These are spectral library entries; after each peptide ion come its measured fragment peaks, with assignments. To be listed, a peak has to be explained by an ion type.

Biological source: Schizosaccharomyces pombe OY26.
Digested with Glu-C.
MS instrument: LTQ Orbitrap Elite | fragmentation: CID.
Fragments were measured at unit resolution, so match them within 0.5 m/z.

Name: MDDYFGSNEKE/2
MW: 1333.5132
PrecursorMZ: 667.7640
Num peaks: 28
246.99 13 b2
276.10 11 y2
362.08 34 b3
363.26 7 b3 isotope
387.20 7 y3-H2O
388.07 13 y3-NH3
405.14 6 y3
497.17 29 a4
519.16 13 y4
525.17 11 b4
606.24 18 y5
607.36 7 y5 isotope
672.31 4 b5
729.27 5 b6
792.41 9 y7-H2O
793.56 3 y7-H2O isotope
798.23 5 b7-H2O
810.35 100 y7
811.30 37 y7 isotope
973.46 20 y8
974.57 7 y8 isotope
1042.30 6 b9-NH3
1059.28 10 b9
1088.42 31 y9
1089.47 14 y9 isotope
1187.37 5 b10
1203.41 18 y10
1204.45 9 y10 isotope
Conf.: very high, 99%

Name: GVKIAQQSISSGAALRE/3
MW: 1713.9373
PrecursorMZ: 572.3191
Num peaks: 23
397.76 16 b8-H2O^2
417.31 12 y3
469.26 5 b5
488.29 21 y4
489.27 4 y4 isotope
497.79 10 b10-H2O^2
506.86 10 b10^2
523.68 18 b16^3
541.35 12 y5-H2O or b11-H2O^2
597.42 4 b6
614.47 16 b13^2
616.38 23 y6
617.47 4 y6 isotope
640.94 26 b14-H2O^2
650.00 15 b14^2
703.45 10 y7
706.70 10 b15^2
784.60 100 b16^2
790.41 32 y8
791.41 6 y8 isotope
794.47 16 b8-H2O
812.47 7 b8
925.59 9 b9
Conf.: very high, 99%

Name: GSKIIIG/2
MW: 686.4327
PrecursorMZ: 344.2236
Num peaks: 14
145.11 5 b2
189.06 24 y2
273.21 5 b3
297.77 19 b6-H2O^2
302.17 4 y3
306.71 68 b6^2 or y6-H2O^2
315.66 3 y6^2
369.21 7 b4-NH3
386.26 4 b4
481.39 7 b5-H2O
499.36 100 b5
500.35 5 b5 isotope
543.38 14 y5
612.43 38 b6
Conf.: very high, 99%